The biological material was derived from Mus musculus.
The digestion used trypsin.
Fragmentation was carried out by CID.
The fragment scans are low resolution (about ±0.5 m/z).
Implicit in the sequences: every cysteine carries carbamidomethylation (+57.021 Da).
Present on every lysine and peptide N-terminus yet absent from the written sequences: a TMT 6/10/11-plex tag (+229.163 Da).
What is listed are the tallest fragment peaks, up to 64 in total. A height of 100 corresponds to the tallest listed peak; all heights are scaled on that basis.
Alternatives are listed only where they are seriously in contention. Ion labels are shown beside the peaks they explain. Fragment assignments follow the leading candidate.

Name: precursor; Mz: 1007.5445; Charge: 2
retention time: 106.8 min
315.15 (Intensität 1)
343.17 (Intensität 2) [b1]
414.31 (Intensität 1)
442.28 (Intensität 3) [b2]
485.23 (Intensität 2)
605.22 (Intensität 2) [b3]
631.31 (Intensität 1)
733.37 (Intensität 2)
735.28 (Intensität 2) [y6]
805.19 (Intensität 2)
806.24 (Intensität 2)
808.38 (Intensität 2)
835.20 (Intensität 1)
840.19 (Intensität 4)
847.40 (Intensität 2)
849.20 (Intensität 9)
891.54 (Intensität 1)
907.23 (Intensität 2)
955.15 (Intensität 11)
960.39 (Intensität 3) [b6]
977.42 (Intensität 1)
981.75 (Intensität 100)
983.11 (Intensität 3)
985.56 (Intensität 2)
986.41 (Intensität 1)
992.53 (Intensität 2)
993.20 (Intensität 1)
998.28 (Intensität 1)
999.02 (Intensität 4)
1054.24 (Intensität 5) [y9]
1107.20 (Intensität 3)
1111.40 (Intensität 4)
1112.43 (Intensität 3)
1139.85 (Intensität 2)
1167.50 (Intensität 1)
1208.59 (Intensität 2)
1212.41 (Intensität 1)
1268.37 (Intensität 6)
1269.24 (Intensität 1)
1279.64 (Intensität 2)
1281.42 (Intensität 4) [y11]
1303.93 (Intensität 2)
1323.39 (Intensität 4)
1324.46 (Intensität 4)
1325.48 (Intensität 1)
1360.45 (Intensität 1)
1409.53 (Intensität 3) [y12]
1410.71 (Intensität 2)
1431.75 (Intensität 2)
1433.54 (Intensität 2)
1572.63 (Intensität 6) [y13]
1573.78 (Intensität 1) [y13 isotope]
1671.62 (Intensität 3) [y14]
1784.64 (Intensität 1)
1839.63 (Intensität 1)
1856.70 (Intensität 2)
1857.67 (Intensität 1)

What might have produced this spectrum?
  LVYQNIFTAMQAMVR [confident, 99%]

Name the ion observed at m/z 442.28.
The signal at m/z 442.28 corresponds to b2, namely the first 2 residues (LV), charge 1+.

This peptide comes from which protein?
Guanine nucleotide-binding protein subunit alpha-11 (Gna11, P21278), residues 78 to 92.

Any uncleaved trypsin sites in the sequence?
None present.

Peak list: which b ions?
b1, b2, b3 and b6.